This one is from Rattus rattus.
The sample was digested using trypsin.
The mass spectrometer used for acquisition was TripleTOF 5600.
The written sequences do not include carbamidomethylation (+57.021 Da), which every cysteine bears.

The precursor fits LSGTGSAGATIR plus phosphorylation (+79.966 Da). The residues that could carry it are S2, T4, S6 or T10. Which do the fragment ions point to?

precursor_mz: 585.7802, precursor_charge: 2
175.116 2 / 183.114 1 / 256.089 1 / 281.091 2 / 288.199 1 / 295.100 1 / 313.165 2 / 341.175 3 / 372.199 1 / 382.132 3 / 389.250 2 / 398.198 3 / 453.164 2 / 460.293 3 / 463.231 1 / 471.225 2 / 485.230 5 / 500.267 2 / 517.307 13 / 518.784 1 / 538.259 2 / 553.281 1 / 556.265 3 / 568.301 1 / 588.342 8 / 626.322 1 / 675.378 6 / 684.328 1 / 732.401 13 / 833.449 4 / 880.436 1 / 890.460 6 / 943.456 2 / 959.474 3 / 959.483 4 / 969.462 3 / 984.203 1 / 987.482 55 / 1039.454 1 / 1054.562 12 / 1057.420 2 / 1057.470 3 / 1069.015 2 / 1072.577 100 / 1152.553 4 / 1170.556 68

Looking at b2+ at 281.091, y9+ at 833.449 and y10+ at 890.460, the match is with S2, not with T4. Agreement with y7+ at 675.378, y8+ at 732.401 and y10+ at 890.460 is found for S2 but not for S6. The site that agrees with y5+ at 517.307, y6+ at 588.342 and y8+ at 732.401 is S2 and not T10. The peptide is LS(+79.97)GTGSAGATIR; the site is S2.

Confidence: near certain
Fragment matches: 175.12 is y1+, 183.11 is b2-H3PO4+, 281.09 is b2+, 288.20 is y2+, 341.18 is b4-H3PO4+, 389.25 is y3+, 398.20 is b5-H3PO4+, 460.29 is y4+, 485.23 is b6-H3PO4+, 517.31 is y5+, 556.27 is b7-H3PO4+, 588.34 is y6+, 675.38 is y7+, 684.33 is b9-H3PO4+, 732.40 is y8+, 833.45 is y9+, 890.46 is y10+, 959.48 is y11-H3PO4+, 1039.45 is y11-H2O+, 1057.47 is y11+, 1170.56 is precursor+